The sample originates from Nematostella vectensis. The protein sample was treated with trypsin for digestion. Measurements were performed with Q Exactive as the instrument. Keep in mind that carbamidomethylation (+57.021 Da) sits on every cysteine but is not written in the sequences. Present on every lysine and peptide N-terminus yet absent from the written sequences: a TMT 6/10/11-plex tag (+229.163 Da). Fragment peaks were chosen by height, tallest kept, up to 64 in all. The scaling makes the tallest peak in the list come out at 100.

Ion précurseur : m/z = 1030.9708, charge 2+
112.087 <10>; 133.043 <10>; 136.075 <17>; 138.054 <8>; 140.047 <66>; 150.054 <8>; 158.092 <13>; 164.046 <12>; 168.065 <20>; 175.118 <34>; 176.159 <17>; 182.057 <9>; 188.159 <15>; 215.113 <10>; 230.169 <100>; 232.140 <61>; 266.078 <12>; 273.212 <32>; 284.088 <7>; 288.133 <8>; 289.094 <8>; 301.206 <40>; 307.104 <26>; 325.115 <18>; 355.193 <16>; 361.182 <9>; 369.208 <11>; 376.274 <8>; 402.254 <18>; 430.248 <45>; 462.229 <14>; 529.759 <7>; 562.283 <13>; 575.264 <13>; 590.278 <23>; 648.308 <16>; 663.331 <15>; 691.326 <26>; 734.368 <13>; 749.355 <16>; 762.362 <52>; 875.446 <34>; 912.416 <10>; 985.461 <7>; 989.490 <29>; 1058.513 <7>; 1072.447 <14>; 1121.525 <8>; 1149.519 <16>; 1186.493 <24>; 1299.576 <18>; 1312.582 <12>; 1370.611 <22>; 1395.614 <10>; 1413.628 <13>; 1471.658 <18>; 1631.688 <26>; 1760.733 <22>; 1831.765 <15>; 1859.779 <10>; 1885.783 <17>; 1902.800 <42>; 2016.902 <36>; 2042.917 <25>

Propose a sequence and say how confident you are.
#1 AECTALNCYTWTEGR, 99%

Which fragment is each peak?
m/z 230.169: whole tag
m/z 232.140: y2
m/z 762.362: b5
m/z 430.248: b2
m/z 301.206: b1
m/z 175.118: y1
m/z 875.446: b6
m/z 273.212: a1
m/z 989.490: b7
m/z 1631.688: y13
m/z 691.326: b4
m/z 1186.493: y9
m/z 590.278: b3
m/z 1760.733: y14
m/z 1370.611: y11
m/z 402.254: a2
m/z 1299.576: y10
m/z 1471.658: y12
m/z 136.075: imm Y
m/z 1149.519: b8
m/z 648.308: y5
m/z 749.355: y6
m/z 663.331: a4
m/z 1072.447: y8
m/z 462.229: y4
m/z 562.283: a3
m/z 158.092: y1-NH3
m/z 1413.628: b10
m/z 734.368: a5
m/z 1312.582: b9
m/z 912.416: y7
m/z 133.043: imm C(cam)
m/z 112.087: imm R-NH3
m/z 1395.614: b10-H2O
m/z 215.113: y2-NH3
m/z 361.182: y3
m/z 1121.525: a8
m/z 288.133: internal TW